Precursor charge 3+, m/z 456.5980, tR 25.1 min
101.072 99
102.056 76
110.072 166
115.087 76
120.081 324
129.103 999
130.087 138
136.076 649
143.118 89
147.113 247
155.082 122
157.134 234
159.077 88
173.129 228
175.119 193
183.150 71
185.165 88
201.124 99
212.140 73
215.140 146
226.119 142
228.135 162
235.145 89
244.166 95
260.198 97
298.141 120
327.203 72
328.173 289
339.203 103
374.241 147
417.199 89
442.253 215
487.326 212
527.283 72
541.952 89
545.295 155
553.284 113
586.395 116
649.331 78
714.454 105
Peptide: GRNPQTGAVINIK, 99%
Modified residues: none; Theoretical neutral mass: 1366.7681 Da; Precursor mass error: +3.0 ppm; Measured neutral mass: 1366.772 Da
Fragment matches: y1-H2O = 129.103; b3 = 328.173; y1 = 147.113; y4 = 487.326; int GAV = 228.135; y3 = 374.241; y1-NH3 = 130.087; y5 = 586.395; b5 = 553.284; y7 = 714.454; immonium Q = 101.072; y2 = 260.198; y4²⁺ = 244.166; int VIN = 327.203

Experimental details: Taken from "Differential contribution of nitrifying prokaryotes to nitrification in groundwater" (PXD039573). Sample details: material: groundwater filter biomass (0.2 µm); setting: karstic carbonate rock aquifer groundwater; extract: phenol-chloroform protein extract, in-gel tryptic digest. The protein sample was treated with trypsin for digestion. Spectra were acquired by HCD fragmentation; the instrument was Q Exactive HF.